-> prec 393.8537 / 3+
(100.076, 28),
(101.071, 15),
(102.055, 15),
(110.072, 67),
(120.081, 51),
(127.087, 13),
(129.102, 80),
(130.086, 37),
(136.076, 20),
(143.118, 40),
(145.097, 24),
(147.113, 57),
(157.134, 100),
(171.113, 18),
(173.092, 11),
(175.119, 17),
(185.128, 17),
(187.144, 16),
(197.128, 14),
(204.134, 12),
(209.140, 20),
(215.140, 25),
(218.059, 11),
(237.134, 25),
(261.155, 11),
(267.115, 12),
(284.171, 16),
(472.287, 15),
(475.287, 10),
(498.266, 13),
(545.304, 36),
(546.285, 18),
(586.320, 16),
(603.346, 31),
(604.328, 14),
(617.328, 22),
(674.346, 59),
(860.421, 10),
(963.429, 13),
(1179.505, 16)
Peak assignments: y1-H2O 129.102; Imm-H 110.072; y1 147.113; Imm-F 120.081; y1-NH3 130.086; a2 145.097; y2 284.171; y4 498.266; b2 173.092; y7 860.421
Best match: ATM[Oxidation]FNTDVHK
Probability correct: 99%
Mods: oxidation on M3 | Theoretical neutral mass: 1178.5390 Da | Error: +0.2 ppm | Intensity explained: 35% | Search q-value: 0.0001 | Taxon: Danio rerio | Order not shown by the fragments: A1-T2, F4-T6, D7-V8

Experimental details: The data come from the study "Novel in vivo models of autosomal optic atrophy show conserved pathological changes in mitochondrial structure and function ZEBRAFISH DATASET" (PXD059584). The sample under study is from Danio rerio. Recorded for this sample: material: larval heads. The digesting enzyme was trypsin. For these measurements the instrument was Q Exactive. The software merged each recognised isotope cluster into one peak at charge 1.